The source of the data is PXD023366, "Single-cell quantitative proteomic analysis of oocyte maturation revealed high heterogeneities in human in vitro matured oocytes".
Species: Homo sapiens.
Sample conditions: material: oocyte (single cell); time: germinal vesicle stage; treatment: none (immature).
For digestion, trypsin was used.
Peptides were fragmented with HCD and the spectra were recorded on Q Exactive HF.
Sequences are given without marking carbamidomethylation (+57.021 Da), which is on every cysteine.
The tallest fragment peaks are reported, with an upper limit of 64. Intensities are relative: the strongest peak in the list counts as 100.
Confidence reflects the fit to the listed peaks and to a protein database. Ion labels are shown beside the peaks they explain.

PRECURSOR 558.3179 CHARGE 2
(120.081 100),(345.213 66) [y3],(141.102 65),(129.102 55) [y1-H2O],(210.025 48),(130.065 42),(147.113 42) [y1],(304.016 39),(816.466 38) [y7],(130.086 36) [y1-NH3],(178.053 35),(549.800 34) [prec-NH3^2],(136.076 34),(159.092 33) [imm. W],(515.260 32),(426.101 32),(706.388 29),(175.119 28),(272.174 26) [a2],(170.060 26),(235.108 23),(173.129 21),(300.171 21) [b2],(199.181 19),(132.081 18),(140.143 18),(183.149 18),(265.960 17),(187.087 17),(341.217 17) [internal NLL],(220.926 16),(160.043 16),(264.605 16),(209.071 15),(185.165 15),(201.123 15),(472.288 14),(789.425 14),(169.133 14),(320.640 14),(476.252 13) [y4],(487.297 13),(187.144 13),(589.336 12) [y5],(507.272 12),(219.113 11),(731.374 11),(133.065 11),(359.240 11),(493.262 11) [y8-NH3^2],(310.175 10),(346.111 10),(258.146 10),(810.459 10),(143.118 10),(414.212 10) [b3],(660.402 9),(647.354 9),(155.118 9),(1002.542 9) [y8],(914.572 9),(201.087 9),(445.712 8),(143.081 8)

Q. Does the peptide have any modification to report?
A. No, nothing to report.

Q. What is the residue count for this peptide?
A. It contains 9 residues.

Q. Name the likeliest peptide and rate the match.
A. LWNLLMPTK
Probability: 99%

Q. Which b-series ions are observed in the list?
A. b2 and b3.

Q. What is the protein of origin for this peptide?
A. ELMO domain-containing protein 2 (ELMOD2, Q8IZ81), residues 134 to 142.